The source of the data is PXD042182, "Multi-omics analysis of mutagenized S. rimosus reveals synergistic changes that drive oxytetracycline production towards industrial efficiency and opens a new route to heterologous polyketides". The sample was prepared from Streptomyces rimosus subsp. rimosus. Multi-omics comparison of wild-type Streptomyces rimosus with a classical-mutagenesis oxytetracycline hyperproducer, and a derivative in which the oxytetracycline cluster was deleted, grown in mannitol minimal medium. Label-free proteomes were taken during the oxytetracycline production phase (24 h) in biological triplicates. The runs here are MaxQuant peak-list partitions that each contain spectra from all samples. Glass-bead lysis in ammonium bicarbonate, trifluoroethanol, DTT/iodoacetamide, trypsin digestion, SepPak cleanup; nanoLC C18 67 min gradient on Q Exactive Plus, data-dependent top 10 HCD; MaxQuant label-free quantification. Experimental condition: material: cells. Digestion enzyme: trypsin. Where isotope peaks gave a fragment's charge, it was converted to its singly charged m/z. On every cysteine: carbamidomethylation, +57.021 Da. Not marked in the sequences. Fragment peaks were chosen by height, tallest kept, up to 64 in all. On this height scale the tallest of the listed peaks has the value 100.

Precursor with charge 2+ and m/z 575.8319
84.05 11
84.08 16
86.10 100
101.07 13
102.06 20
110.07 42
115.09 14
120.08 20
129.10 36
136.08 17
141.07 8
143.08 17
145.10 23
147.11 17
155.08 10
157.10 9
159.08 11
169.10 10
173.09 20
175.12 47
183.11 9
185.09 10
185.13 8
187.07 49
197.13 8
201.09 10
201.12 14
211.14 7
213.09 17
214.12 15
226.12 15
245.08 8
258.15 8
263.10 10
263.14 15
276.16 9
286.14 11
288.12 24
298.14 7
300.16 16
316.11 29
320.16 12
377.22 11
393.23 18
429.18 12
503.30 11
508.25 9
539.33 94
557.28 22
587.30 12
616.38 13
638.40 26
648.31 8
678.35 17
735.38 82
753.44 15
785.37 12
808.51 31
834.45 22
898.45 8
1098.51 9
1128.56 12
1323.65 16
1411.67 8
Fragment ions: y1 (175.12) | y5 (539.33) | y6 (638.40) | y8 (808.51) | b2 (143.08) | b3 (214.12) | a2 (115.09) | int EGL (300.16) | imm. E-H2O (84.05) | imm. L/I (86.10) | imm. E (102.06)
Candidates, best first:
1) AAAEGLVPPLGR, confident, 99%
Elemental formula: C51H87N15O15
Explained intensity: 31%
From protein: 1,4-dihydroxy-6-naphtoate synthase (mqnD, A0ABY3Z0U3)
Protein positions: 266-277
Protein's organism: Streptomyces rimosus
Neutral mass: 1149.649 Da